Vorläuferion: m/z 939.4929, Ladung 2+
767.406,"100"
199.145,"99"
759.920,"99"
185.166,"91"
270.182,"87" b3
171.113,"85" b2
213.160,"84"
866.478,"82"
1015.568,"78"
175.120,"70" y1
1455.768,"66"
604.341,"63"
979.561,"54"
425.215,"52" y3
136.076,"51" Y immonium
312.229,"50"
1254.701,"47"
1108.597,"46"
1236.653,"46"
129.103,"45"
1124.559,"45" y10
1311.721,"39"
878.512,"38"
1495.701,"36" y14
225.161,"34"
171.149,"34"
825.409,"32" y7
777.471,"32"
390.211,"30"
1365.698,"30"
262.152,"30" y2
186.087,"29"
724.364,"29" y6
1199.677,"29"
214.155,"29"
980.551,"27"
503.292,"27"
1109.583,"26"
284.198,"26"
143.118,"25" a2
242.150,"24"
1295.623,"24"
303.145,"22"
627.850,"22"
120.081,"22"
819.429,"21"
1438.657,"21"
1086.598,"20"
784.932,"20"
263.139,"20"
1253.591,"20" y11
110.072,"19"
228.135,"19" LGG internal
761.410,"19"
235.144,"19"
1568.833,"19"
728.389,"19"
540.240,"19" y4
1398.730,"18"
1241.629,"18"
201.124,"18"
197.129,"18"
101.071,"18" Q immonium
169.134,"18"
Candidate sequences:
1) VAVLGGQEGEITALDYSR (prob. 90%)
Elemental formula: C81H132N22O29; Monoisotopic mass: 1876.9531 Da; Matched intensity: 25%; Bond coverage: 11 of 17; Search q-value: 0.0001; Protein: WD repeat protein (NCU03961, Q7RZA7); Observed mass: 1876.971 Da; Stretches of unproven order: V1-A2, G5-Q7, G9-I11, A13-L14
Likely also present: VLANNEQEIVYTLQSR [z=2] - 213.16 (b2), 284.20 (b3), 390.21 (y3), 503.29 (y4), 604.34 (y5), 767.41 (y6), 866.48 (y7), 979.56 (y8), 1108.60 (y9), 1236.65 (y10), 1365.70 (y11)

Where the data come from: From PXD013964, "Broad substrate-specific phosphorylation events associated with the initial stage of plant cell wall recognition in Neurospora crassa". The analysed material came from Neurospora crassa. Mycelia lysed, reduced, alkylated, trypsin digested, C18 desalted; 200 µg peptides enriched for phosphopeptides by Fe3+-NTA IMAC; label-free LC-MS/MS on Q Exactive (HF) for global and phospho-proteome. Enzyme: trypsin.